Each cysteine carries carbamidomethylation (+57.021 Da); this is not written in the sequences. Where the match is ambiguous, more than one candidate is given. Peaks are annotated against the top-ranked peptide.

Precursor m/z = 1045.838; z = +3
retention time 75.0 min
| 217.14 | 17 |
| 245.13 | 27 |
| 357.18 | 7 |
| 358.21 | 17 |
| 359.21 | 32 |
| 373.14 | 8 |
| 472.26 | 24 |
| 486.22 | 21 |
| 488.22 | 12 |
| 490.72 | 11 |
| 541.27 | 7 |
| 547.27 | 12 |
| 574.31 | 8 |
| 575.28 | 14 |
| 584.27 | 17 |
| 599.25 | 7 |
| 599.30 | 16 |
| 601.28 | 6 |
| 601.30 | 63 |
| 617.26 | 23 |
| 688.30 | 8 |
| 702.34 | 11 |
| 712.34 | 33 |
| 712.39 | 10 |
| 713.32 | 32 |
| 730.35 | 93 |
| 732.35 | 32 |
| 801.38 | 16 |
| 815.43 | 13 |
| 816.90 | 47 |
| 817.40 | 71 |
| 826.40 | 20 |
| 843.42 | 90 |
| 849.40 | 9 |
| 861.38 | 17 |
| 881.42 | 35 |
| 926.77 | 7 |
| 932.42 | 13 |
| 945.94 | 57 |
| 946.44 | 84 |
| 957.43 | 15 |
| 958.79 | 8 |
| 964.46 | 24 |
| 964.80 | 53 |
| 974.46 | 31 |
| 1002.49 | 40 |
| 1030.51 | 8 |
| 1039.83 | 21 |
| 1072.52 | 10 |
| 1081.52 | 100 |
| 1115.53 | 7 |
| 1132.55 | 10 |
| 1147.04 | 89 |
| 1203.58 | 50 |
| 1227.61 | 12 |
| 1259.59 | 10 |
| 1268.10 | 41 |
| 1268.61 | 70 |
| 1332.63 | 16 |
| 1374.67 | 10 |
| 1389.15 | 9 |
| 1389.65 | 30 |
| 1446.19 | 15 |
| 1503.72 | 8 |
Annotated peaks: y3 +PSR at 359.21 | y5 +TD at 575.28 | y6 +H at 712.34 | y7 +H at 849.40 | y8(2+) +M at 490.72 | y9(2+) +I at 547.27 | y14(2+) at 816.90 | y15(2+) +E at 881.42 | y16(2+) +E at 945.94 | y17(2+) +L at 1002.49 | y19(2+) +AS at 1081.52 | y20(2+) +M at 1147.04 | y21(2+) +L at 1203.58 | y22(2+) +E at 1268.10 | y23(2+) +E at 1332.63 | y24(2+) +N at 1389.65 | y24(3+) at 926.77 | y25(2+) +I at 1446.19 | y25(3+) at 964.46 | b2 +MI at 245.13 | b3 +I at 358.21 | b4 +N at 472.26 | b5 +E at 601.30 | b6 +E at 730.35 | b7 +L at 843.42 | b8 +M at 974.46 | b10 +AS at 1132.55 | b12 +LE at 1374.67 | b13 +E at 1503.72 | b24(2+) at 1389.15 | y12-18(2+) at 702.34 | y19-18(2+) at 1072.52 | y22-17(2+) at 1259.59 | b5-17 at 584.27 | b6-17 at 713.32 | b7-17 at 826.40 | b8-17 at 957.43 | b11-18 at 1227.61 | a2 at 217.14 | a7 at 815.43 | parent-18(3+) at 1039.83 | internal INE at 357.18 | internal NEE at 373.14 | internal INEE at 486.22 | y14(2+)+i at 817.40 | y16(2+)+i at 946.44 | y25(3+)+i at 964.80 | y22(2+)+i at 1268.61
Proposed peptide: MIINEELMASLEEPNQTVIMHHTDPSR [very strong]
Modifications: none
Formula: C132H215N37O45S3
Calculated mass: 3134.4835 Da
Backbone bonds with an ion: 17 of 26
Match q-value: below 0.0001
Residues whose order the peaks leave open: M1-I2, A9-S10, P14-V18, T23-D24, P25-R27

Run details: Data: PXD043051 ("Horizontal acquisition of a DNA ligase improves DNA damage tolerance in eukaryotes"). In terms of species, the sample is from Adineta vaga. The sample: material: whole animal soluble protein extract. The peptides come from proteins digested with trypsin. Which instrument? timsTOF Pro.